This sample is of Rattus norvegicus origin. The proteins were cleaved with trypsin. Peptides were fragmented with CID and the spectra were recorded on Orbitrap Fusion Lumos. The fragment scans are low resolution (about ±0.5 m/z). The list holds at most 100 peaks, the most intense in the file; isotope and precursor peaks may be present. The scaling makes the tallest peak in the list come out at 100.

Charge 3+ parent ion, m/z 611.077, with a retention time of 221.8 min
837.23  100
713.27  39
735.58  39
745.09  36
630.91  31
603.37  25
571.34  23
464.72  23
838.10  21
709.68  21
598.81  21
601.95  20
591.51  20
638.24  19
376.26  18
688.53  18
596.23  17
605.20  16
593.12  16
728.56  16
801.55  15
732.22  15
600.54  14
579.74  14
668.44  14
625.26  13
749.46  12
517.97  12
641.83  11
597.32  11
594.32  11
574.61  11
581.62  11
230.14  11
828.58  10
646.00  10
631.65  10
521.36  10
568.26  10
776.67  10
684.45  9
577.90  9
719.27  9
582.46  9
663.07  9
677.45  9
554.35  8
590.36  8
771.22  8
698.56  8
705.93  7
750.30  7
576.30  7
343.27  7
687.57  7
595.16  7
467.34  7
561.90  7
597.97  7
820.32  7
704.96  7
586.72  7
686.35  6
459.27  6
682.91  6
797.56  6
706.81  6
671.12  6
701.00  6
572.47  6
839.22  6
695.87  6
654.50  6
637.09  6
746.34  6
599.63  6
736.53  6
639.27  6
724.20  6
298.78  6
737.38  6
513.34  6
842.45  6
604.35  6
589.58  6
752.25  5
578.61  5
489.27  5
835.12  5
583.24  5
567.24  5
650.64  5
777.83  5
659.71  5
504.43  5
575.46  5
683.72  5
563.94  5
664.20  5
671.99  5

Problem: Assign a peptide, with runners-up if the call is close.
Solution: (+229.16)-ILDIITSLK(+229.16)K(+229.16)
Est. probability: 98%

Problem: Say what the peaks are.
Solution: b1 = 343.27, y1 = 376.26, y5++ = 517.97, b3 = 571.34, b3 13C = 572.47, y6++ = 574.61, p-H2O+++ = 605.20, y7++ = 630.91, b4 = 684.45, y8++ = 688.53, b9++ = 728.56, y9++ = 745.09, b5 = 797.56, y3-H2O = 828.58

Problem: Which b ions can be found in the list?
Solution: b1, b3, b4, b5 and b9.

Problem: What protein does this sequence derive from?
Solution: Beta-hexosaminidase subunit beta (Hexb, Q6AXR4), residues 369 to 378 (shared; other genes: 1).

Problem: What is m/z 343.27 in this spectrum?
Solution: m/z 343.27, ion b1, the first residue (I), charge 1+.

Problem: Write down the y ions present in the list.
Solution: y1, y5, y6, y7, y8 and y9.